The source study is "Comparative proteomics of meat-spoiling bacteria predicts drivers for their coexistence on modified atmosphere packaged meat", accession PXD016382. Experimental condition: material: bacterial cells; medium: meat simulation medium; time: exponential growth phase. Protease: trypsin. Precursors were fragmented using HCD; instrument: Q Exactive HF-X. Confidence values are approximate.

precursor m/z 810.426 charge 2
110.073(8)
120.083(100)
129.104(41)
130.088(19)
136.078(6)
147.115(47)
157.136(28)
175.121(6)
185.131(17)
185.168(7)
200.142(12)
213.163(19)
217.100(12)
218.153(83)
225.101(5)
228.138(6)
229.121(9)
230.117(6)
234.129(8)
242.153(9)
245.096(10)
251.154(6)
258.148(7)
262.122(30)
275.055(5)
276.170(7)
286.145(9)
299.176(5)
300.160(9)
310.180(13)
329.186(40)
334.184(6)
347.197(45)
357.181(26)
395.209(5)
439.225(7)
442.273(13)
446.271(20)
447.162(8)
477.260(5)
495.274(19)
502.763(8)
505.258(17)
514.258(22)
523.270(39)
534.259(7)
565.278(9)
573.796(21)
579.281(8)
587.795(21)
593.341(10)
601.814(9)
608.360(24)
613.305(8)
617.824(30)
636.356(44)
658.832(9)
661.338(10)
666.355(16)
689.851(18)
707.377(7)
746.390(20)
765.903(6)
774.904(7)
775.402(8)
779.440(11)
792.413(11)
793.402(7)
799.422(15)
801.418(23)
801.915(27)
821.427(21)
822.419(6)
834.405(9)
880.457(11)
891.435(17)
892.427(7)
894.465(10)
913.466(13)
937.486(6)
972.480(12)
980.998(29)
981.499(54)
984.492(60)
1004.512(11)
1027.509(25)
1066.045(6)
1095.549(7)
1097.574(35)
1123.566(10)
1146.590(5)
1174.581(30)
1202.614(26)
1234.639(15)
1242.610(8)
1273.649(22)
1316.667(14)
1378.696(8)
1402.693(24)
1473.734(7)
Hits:
1. AGLGSHIYNNFVEAK	99%
PTMs: none
Share of listed intensity explained: 67%
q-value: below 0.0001
Source protein: Glutamine synthetase (glnA, A0AAW8RGU0)
Protein positions: 407-421
Organism: Carnobacterium divergens
Neutral mass: 1618.837 Da
Residues whose order the peaks leave open: none
Peak assignments: y1 (147.115), y2 (218.153), y3 (347.197), y4 (446.271), y5 (593.341), y6 (707.377), y7 (821.427), y8 (984.492), y9 (1097.574), y10 (1234.639), y10++ (617.824), y11++ (661.338), y12 (1378.696), y12++ (689.851), y13++ (746.390), y14++ (774.904), b3 (242.153), b4 (299.176), b6 (523.270), b7 (636.356), b8 (799.422), b9 (913.466), b10 (1027.509), b10++ (514.258), b11 (1174.581), b11++ (587.795), b12 (1273.649), b13 (1402.693), b14 (1473.734), y1-H2O (129.104), y1-NH3 (130.088), y2-H2O (200.142), y3-H2O (329.186), y14-H2O++ (765.903), b6-H2O (505.258), b11-NH3++ (579.281), a6 (495.274), a7 (608.360), a11 (1146.590), precursor-H2O++ (801.418), precursor-NH3++ (801.915), int SH (225.101), int GLG (228.138), int VE (229.121), int NF-CO (234.129), int HI (251.154), int LGS (258.148), int NF (262.122), int VEA (300.160), int LGSH (395.209), immonium H (110.073), immonium F (120.083), immonium Y (136.078), y14++ isotope (775.402)